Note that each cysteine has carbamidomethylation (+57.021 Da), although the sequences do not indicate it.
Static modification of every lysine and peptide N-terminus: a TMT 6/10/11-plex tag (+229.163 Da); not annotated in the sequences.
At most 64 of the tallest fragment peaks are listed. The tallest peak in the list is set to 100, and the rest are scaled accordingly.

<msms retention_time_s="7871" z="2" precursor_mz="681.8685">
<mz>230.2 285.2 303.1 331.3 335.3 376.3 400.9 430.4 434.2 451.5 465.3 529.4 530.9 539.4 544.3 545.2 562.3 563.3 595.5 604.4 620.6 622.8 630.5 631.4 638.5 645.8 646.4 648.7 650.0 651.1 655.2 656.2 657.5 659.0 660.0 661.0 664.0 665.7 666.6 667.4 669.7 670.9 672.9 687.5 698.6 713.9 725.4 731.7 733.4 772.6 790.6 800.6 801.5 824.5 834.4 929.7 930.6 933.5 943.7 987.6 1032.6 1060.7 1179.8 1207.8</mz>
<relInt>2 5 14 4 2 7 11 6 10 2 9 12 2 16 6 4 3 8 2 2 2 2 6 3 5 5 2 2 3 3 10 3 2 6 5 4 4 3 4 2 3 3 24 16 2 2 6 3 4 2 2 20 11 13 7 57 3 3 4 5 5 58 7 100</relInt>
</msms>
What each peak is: y2 +FH 303.1; y3 +M 434.2; y4 +E 563.3; y6 +GI 733.4; y7 +T 834.4; y8 +V 933.5; b1 +T 331.3; b2 +V 430.4; b3 +V 529.4; b4 +T 630.5; b5 +G 687.5; b6 +I 800.6; b7 +E 929.7; b8 +M 1060.7; b9 +F 1207.8; y2-H2O 285.2; a6 772.6; a9 1179.8; precursor-H2O^2 672.9; b4+i 631.4; b6+i 801.5; b7+i 930.6
Match: TVVTGIEMFH
Assignment confidence: very strong, 99%
Theoretical neutral mass: 1361.7216 Da; Intensity explained: 67%; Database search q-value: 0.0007; Protein: Elongation factor Tu, mitochondrial (TUFM, P49411); Termini: one end was not made by the enzyme; Order not fixed by the main ion series: none

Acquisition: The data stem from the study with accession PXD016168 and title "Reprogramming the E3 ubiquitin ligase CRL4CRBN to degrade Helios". Biological source: Homo sapiens. Conditions of this sample: run type: fraction series; strain: Jurkat; material: cells; health: T-cell acute lymphoblastic leukemia cell line; time: 4 hours; tmt channels: vehicle (DMSO) x3, ALV1 1 µM, ALV2 1 µM; fraction: 17. Digestion was done with trypsin. Fragmentation was carried out by CID, with Orbitrap Fusion Lumos as the instrument. Low-resolution MS/MS; allow 0.5 m/z on fragment masses.